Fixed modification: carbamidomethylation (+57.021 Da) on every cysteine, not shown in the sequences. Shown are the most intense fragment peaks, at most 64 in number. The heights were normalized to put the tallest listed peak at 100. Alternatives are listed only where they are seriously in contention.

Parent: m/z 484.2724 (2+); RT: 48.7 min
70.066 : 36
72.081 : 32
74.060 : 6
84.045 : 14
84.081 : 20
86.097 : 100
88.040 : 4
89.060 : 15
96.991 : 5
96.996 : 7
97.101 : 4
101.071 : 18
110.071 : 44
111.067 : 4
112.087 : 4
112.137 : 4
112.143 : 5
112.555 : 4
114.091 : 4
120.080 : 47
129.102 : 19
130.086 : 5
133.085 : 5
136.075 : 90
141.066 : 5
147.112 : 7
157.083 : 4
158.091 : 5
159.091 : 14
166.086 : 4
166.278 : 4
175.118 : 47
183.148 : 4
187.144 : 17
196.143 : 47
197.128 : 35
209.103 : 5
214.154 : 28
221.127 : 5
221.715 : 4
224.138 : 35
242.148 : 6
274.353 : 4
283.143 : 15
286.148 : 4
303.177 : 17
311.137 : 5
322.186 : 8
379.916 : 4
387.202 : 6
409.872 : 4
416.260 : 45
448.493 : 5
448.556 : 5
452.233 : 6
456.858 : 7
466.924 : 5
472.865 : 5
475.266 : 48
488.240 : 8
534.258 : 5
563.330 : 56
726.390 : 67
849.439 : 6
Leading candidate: QLYFLQR (very likely)
Molecular formula: C46H70N12O11 | Monoisotopic mass: 966.5287 Da | Mass error: +1.6 ppm | Intensity explained: 59% | Observed mass: 966.530 Da | Order not fixed by the main ion series: Q1-L2
Fragment annotation:
ion	m/z
immonium Q-NH3	84.045
immonium L/I	86.097
a1	101.071
immonium R-NH3	112.087
immonium F	120.080
immonium Y	136.075
y1-NH3	158.091
y1	175.118
a2	214.154
b2-H2O	224.138
b2	242.148
int. YF-CO	283.143
y2-NH3	286.148
y2	303.177
int. YF	311.137
b3-H2O	387.202
y3	416.260
precursor-H2O^2	475.266
y4	563.330
y5	726.390

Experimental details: Species: Mus musculus. Sample conditions: medium: heavy lysine (13C6-lysine) diet. The proteins were cleaved with trypsin. MS instrument: Q Exactive | fragmentation: HCD.